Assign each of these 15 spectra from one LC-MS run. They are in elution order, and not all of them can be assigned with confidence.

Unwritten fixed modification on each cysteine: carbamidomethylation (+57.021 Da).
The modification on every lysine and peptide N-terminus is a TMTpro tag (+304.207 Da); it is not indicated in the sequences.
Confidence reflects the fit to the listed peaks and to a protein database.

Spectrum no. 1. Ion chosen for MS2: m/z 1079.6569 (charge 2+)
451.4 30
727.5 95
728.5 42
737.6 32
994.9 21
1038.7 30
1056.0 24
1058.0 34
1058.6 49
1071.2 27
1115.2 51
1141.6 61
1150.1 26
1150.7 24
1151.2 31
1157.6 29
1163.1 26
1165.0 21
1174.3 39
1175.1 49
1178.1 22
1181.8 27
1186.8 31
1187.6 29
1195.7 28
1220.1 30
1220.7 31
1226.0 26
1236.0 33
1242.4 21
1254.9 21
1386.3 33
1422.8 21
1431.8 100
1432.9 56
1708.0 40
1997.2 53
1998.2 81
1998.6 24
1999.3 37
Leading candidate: KTYTLTDYLK (good, 90%)
Annotated peaks: 451.4 y1, 727.5 y3, 728.5 y3+i, 737.6 b1, 1157.6 y7, 1431.8 b7, 1432.9 b7+i, 1708.0 b9

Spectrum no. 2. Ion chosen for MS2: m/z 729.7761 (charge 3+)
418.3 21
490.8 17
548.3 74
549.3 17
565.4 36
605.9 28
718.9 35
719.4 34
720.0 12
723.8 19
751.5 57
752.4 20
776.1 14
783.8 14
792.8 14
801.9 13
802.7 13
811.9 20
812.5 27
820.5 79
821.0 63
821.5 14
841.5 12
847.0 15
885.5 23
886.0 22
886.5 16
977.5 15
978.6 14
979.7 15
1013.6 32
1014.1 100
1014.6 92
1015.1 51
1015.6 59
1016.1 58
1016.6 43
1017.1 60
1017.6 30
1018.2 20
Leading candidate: LFWPETEKPK (firm, 99%)
Annotated peaks: 418.3 b1, 490.8 y3^2, 548.3 y2, 549.3 y2+i, 565.4 b2, 605.9 y5^2, 718.9 y7^2, 723.8 precursor-H2O^3, 751.5 b3, 752.4 b3+i, 820.5 b8^2, 885.5 y9^2, 977.5 b5

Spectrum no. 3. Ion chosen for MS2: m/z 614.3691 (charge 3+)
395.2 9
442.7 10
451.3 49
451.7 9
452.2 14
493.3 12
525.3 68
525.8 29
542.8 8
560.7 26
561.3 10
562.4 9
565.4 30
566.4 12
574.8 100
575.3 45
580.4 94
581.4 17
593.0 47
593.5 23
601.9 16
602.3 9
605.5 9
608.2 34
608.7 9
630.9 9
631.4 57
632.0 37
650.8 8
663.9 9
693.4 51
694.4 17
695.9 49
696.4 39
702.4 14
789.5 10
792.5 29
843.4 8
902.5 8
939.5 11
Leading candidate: LFHSLM[Oxidation]VLEK (firm, 99%)
Annotated peaks: 395.2 b4^2, 442.7 b5-H2O^2, 451.3 y1, 451.7 b5^2, 525.3 b6^2, 565.4 b2, 566.4 b2+i, 574.8 b7^2, 580.4 y2, 581.4 y2+i, 608.7 precursor-H2O^3, 631.4 b8^2, 693.4 y3, 694.4 y3+i, 695.9 b9^2, 702.4 b3, 789.5 b4, 792.5 y4, 902.5 b5, 939.5 y5

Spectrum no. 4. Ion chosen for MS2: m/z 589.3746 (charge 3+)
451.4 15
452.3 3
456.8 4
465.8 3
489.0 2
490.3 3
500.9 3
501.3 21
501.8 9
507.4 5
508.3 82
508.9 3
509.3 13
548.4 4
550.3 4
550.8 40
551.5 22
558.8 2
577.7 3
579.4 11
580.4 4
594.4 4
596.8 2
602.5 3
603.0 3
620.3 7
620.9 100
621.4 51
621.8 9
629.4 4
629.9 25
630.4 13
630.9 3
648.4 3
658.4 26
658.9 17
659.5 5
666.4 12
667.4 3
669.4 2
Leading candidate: QLLLSAAVSAGK (firm, 99%)
Annotated peaks: 451.4 y1, 452.3 y1+i, 501.3 b7^2, 508.3 y2, 550.8 b8^2, 579.4 y3, 580.4 y3+i, 620.9 b10-H2O^2, 629.9 b10^2, 658.4 b11^2 or y11-H2O^2, 666.4 y4

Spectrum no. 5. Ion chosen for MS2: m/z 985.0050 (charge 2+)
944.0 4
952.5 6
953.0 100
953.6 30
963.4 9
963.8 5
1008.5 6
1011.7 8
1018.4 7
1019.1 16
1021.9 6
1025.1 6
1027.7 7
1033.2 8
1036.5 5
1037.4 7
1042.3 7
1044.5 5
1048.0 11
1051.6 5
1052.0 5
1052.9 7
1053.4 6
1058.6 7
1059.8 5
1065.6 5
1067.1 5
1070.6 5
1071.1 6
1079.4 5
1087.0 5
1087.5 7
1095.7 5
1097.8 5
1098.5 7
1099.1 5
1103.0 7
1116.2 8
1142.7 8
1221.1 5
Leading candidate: FM[Oxidation]LCAGSWMGGK (fair, 65%) or FMLCAGSWM[Oxidation]GGK (speculative, 25%)
Annotated peaks under the best match: 1087.5 b7

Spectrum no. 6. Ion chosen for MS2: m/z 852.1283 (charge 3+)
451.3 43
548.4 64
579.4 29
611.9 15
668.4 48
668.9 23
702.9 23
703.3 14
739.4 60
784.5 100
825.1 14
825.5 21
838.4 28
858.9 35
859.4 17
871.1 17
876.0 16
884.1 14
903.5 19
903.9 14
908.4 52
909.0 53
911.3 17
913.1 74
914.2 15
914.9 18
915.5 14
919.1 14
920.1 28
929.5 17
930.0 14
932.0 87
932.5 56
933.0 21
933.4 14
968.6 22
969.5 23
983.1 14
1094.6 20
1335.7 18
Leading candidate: IYQGNTLQISYMVCQK (good, 90%)
Annotated peaks: 451.3 y1, 579.4 y2, 611.9 b8^2, 668.4 b9^2, 702.9 b10-H2O^2, 739.4 y3, 784.5 b11-H2O^2, 838.4 y4, 858.9 b12^2, 909.0 b13^2, 914.9 y13-NH3^2 or y13-H2O^2, 969.5 y5, 1094.6 b7, 1335.7 b9

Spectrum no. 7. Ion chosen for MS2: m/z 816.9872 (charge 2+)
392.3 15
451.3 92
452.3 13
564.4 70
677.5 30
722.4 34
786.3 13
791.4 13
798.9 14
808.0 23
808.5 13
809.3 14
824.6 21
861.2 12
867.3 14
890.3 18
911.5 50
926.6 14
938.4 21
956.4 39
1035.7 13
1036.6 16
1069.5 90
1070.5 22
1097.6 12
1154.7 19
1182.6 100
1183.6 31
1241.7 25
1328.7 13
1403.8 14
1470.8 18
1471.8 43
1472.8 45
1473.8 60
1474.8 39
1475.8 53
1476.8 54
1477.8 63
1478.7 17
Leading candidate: SSGWSFIIK (firm, 99%)
Annotated peaks: 392.3 b1, 451.3 y1 or a2, 564.4 y2, 677.5 y3, 722.4 b4, 791.4 b5-H2O, 808.0 precursor-H2O^2, 809.3 b5, 824.6 y4, 911.5 y5, 938.4 b6-H2O, 956.4 b6, 1069.5 b7, 1070.5 b7+i, 1097.6 y6, 1154.7 y7, 1182.6 b8, 1183.6 b8+i, 1241.7 y8

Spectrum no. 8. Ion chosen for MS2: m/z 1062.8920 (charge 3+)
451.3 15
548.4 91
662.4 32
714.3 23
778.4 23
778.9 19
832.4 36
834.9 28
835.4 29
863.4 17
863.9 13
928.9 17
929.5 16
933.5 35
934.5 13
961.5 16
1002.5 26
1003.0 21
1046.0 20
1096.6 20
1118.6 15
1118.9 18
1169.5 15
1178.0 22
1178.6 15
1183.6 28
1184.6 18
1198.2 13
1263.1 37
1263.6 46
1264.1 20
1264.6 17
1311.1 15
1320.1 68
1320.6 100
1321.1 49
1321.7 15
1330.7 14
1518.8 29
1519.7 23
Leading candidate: TPGTWNHITDQIGMFSYTGLNPK (firm, 99%)
Annotated peaks: 451.3 y1, 548.4 y2, 662.4 y3, 714.3 b10^2, 778.4 b11^2, 832.4 y5, 835.4 b12^2, 863.4 b13^2, 928.9 b14^2 or y14-H2O^2, 933.5 y6, 934.5 y6+i, 961.5 b6, 1002.5 b15^2, 1046.0 b16^2, 1096.6 y7, 1118.6 b17-H2O^2, 1169.5 b18-NH3^2 or b18-H2O^2, 1178.0 b18^2, 1183.6 y8, 1184.6 y8+i, 1263.1 b20^2, 1311.1 b21-H2O^2, 1320.6 b21^2, 1330.7 y9, 1518.8 y11, 1519.7 y11+i

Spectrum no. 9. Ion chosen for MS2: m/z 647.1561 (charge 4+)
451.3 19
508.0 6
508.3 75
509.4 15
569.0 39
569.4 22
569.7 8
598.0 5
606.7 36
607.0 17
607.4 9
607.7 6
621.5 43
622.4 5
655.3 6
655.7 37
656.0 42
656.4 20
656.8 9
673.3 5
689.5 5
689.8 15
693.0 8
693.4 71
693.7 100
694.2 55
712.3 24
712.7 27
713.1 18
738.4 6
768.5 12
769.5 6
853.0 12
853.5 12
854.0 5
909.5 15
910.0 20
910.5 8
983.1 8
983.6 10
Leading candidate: KELELQIGNALFIGK (good, 90%)
Annotated peaks: 451.3 y1, 508.3 y2, 509.4 y2+i, 621.5 y3, 622.4 y3+i, 768.5 y4, 769.5 y4+i, 853.0 b10^2, 910.0 b11^2, 983.1 b12^2

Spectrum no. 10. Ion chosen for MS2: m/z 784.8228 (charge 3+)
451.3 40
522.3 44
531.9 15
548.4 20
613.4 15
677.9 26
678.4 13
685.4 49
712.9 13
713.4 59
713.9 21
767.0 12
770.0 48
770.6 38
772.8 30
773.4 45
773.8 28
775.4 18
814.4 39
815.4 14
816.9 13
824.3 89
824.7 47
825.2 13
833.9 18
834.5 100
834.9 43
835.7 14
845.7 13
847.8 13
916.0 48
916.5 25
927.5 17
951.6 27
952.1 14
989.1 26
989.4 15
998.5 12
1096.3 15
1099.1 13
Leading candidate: KLLVYEALEYAK (firm, 99%)
Annotated peaks: 451.3 y1, 522.3 y2, 531.9 b4^2, 613.4 b5^2, 677.9 b6^2, 685.4 y3, 713.4 b7^2, 770.0 b8^2, 814.4 y4, 815.4 y4+i, 834.5 b9^2, 916.0 b10^2, 927.5 y5, 951.6 b11^2, 998.5 y6

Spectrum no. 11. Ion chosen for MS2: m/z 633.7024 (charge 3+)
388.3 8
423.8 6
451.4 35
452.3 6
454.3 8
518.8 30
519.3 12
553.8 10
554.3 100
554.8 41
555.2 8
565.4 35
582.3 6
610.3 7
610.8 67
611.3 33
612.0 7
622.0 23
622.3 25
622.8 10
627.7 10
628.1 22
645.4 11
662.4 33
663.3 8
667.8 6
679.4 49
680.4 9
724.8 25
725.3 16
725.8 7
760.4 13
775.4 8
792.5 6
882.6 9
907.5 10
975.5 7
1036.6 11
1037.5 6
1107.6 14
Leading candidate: LDNLFEALNNK (firm, 99%)
Annotated peaks: 451.4 y1, 452.3 y1+i, 454.3 b5^2, 518.8 b6^2, 554.3 b7^2, 565.4 y2, 610.8 b8^2, 628.1 precursor-H2O^3, 662.4 y3-NH3, 663.3 y3-NH3+i, 667.8 b9^2, 679.4 y3, 680.4 y3+i, 724.8 b10^2, 760.4 b4, 775.4 y4-NH3, 792.5 y4, 907.5 b5, 975.5 y6-NH3, 1036.6 b6, 1037.5 b6+i, 1107.6 b7

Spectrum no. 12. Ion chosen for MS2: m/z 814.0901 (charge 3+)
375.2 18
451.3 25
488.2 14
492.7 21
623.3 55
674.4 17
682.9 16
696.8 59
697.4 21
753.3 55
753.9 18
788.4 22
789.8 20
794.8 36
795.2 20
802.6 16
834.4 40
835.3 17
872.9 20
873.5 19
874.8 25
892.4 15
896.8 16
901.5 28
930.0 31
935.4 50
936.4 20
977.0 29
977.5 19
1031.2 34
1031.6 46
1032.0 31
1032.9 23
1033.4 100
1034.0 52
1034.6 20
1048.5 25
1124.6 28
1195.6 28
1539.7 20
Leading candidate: CHSVITQDFLTCWLSIR (firm, 99%)
Annotated peaks: 375.2 y3, 451.3 b5^2, 488.2 y4, 623.3 b8^2, 674.4 y5, 696.8 b9^2, 753.3 b10^2, 788.4 b4, 794.8 b11-H2O^2, 834.4 y6, 835.3 y6+i, 873.5 a5, 874.8 b12-H2O^2, 901.5 b5, 935.4 y7, 936.4 y7+i, 977.0 b13^2, 1033.4 b14^2, 1048.5 y8, 1124.6 b16-H2O^2, 1195.6 y9, 1539.7 y12

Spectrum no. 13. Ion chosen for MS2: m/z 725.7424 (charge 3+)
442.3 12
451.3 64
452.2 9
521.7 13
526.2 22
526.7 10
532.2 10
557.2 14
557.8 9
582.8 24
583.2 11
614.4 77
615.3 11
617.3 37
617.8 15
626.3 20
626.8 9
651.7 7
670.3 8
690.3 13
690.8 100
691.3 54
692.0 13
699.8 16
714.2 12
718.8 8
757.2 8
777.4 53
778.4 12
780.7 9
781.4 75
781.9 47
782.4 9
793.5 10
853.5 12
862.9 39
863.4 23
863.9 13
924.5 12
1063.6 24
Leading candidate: QELSFAALSFYYK (good, 90%)
Annotated peaks: 451.3 y1, 452.2 y1+i, 526.2 b7^2, 582.8 b8^2, 614.4 y2, 615.3 y2+i, 617.3 b9-H2O^2, 626.3 b9^2, 690.8 b10-H2O^2, 699.8 b10^2, 777.4 y3, 778.4 y3+i, 781.4 b11^2, 862.9 b12^2, 924.5 y4

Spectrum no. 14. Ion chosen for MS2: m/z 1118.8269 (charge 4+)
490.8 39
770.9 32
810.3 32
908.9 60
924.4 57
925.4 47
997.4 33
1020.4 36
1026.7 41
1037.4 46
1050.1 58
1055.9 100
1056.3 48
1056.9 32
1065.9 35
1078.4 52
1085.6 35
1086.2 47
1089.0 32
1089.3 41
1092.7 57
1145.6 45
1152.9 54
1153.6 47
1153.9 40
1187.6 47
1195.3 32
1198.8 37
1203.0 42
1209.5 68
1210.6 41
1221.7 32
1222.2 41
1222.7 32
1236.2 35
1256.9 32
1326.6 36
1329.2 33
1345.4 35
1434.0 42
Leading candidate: AALPSHVVTMLDNFPTNLHPM[Oxidation]SQLSAAVTALNSESNFAR (speculative, 35%) or AALPSHVVTM[Oxidation]LDNFPTNLHPMSQLSAAVTALNSESNFAR (speculative, 25%) or none of these (tentative, 40%)
Annotated peaks under the best match: 490.8 b7^2, 810.3 y7, 924.4 y8, 1037.4 y9, 1055.9 y20^2 or b27^3, 1209.5 y11, 1210.6 y11+i, 1221.7 b32^3 or b20-H2O^2

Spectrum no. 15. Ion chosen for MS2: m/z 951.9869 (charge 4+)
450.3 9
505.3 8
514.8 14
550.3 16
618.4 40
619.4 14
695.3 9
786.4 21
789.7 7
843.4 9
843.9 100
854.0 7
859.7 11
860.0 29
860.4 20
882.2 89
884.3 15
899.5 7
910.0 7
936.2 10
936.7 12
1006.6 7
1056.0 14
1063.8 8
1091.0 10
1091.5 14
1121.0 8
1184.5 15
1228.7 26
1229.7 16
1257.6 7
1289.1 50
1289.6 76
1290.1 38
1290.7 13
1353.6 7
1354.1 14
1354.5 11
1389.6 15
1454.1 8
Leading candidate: SLLPALEAEPLWATVFGSQSHHEVTM[Oxidation]SYPMR (tentative, 50%) or SLLPALEAEPLWATVFGSQSHHEVTMSYPM[Oxidation]R (tentative, 40%)
Annotated peaks under the best match: 450.3 b6^2, 505.3 b2, 514.8 b7^2, 550.3 b8^2, 618.4 b3, 619.4 b3+i, 786.4 b5, 789.7 y20^3, 860.0 y22^3, 882.2 y15^2, 884.3 y7-NH3, 899.5 b6, 936.2 b23^3, 1056.0 y18^2, 1091.5 y19^2, 1184.5 y20^2, 1228.7 b9, 1229.7 b9+i, 1289.6 y22^2, 1354.1 y23^2, 1389.6 y24^2, 1454.1 y25^2

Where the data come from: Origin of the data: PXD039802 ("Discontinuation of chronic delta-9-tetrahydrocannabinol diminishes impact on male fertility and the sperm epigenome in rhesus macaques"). Sample origin: Macaca mulatta. Adult male rhesus macaques consumed daily THC edibles with stepwise dose increases, then stopped THC; each animal served as its own control. Seminal fluid was sampled before THC, at moderate and heavy THC doses, and after discontinuation, and compared by TMT quantitative proteomics. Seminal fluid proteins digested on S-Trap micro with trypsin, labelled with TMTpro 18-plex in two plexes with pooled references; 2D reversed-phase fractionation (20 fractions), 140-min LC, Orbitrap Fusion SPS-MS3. Sample conditions: run type: fraction series; material: seminal fluid; mixed conditions: pre-THC, moderate THC, heavy THC and post-discontinuation samples plus pooled reference. The enzyme used for digestion was trypsin. The instrument was Orbitrap Fusion. Fragment tolerance: 0.5 m/z.